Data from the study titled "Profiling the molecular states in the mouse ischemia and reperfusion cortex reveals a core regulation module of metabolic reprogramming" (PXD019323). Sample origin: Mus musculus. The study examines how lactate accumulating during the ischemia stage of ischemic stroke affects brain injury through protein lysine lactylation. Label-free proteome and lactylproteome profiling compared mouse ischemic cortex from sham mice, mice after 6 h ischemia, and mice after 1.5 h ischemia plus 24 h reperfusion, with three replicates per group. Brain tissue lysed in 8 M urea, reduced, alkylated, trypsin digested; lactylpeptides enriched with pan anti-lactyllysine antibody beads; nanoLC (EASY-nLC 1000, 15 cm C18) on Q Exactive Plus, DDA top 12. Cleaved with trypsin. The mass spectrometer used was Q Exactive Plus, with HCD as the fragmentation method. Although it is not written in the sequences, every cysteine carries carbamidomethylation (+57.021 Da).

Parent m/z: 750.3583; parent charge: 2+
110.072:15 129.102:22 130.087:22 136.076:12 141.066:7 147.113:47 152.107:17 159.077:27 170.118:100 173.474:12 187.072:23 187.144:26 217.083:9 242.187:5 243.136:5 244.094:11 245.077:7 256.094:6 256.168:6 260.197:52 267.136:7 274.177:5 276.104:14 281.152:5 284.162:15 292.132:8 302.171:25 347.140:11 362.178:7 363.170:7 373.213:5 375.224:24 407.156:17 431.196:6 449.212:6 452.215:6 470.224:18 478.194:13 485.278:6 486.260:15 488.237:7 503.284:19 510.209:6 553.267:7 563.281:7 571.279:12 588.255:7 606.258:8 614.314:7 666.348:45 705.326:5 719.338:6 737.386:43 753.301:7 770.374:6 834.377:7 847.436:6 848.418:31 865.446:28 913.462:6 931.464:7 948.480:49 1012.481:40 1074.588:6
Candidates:
1) DASK(hib)M(ox)QAYQDIK [high]
Mods: hydroxyisobutyrylation on K4 and oxidation on M5
Theoretical neutral mass: 1498.6974 Da
Intensity explained: 68%
Bonds covered: 9 of 11
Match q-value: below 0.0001
Protein: Neuronal membrane glycoprotein M6-b (Gpm6b, P35803)
Residues: 295-306
Annotated peaks: y2 at 260.197; y8-CH4SO at 948.480; y1 at 147.113; y5 at 666.348; y6 at 737.386; y8 at 1012.481; y7-NH3 at 848.418; y7 at 865.446; a2 at 159.077; internal SK(hib) at 302.171; y3 at 375.224; b2 at 187.072; y1-H2O at 129.102; y1-NH3 at 130.087; y4 at 503.284; b4-H2O at 470.224; internal YQD at 407.156; y4-NH3 at 486.260; internal SK(hib)-H2O at 284.162; internal M(ox)Q at 276.104; internal AYQD at 478.194; imm Y at 136.076; internal M(ox)QA at 347.140; internal QD at 244.094; internal YQ at 292.132; internal K(hib)M(ox) at 362.178; b7 at 834.377; b4 at 488.237; internal QAY at 363.170; y7-H2O at 847.436; b3-H2O at 256.094; b7-CH4SO at 770.374; y4-H2O at 485.278; internal ASK(hib) at 373.213; internal SK(hib)-CO at 274.177; y2-H2O at 242.187